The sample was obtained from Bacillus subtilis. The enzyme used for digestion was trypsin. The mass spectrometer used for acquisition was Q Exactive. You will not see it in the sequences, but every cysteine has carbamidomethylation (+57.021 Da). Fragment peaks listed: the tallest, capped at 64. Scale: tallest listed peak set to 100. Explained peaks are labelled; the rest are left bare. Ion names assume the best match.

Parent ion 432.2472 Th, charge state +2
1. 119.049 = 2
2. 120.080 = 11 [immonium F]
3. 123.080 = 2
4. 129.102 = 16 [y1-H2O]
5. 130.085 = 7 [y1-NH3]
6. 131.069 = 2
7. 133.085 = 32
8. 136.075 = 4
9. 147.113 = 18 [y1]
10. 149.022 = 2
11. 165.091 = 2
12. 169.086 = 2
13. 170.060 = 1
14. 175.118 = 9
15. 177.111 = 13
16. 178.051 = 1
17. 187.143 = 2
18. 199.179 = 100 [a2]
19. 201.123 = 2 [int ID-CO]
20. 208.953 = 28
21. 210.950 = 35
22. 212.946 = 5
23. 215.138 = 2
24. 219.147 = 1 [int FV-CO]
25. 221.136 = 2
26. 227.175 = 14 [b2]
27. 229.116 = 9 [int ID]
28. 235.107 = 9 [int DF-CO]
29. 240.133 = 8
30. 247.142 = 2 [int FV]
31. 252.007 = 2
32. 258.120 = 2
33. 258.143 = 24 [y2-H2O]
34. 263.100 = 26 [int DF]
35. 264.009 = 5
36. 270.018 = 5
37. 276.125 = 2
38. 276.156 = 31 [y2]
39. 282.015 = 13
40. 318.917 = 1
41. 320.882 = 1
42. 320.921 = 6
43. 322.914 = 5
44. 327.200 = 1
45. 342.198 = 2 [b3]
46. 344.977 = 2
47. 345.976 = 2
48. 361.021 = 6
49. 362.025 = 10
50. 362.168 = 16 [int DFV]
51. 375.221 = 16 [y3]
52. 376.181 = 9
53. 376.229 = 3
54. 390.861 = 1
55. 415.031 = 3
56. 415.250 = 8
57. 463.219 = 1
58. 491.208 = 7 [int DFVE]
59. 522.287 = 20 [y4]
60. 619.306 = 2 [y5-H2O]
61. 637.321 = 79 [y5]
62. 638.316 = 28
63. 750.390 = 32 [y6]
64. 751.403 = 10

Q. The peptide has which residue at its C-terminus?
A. Lysine, written K.

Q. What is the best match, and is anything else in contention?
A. LIDFVEK - 99%

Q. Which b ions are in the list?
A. b2 and b3.